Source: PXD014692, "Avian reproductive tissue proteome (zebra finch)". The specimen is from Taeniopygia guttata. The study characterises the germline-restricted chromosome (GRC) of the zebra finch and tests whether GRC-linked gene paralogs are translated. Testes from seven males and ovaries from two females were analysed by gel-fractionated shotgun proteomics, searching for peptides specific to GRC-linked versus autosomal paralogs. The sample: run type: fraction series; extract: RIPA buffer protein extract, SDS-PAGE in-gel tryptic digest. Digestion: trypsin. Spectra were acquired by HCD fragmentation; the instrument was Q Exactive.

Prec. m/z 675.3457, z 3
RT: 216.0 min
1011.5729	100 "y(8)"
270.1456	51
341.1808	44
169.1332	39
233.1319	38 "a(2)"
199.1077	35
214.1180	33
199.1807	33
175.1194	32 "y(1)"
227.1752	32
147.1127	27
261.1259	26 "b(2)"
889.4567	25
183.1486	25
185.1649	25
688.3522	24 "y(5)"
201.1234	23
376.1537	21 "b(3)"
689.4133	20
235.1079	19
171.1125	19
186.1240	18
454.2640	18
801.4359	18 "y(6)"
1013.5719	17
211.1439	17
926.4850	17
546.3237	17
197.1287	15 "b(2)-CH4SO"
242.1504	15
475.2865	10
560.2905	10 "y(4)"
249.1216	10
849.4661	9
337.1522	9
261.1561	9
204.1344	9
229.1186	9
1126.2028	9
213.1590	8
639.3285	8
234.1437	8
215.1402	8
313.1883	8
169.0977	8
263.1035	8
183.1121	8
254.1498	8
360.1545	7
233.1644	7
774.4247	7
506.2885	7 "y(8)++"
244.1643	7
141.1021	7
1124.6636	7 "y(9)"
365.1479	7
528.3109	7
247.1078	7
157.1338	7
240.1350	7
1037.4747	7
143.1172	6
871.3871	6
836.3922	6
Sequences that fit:
1. M(+15.99)LDFETFLPILQHFTR: 99%
Modifications: oxidation on M1
Precursor mass error: -4.2 ppm
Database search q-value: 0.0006
From protein: Myosin light chain 4 (LOC100220758, A0A674HQK2)
Protein positions: 86-101
Observed mass: 2023.015 Da
Order not shown by the fragments: M1-L2, F4-F7, P9-I10, H13-T15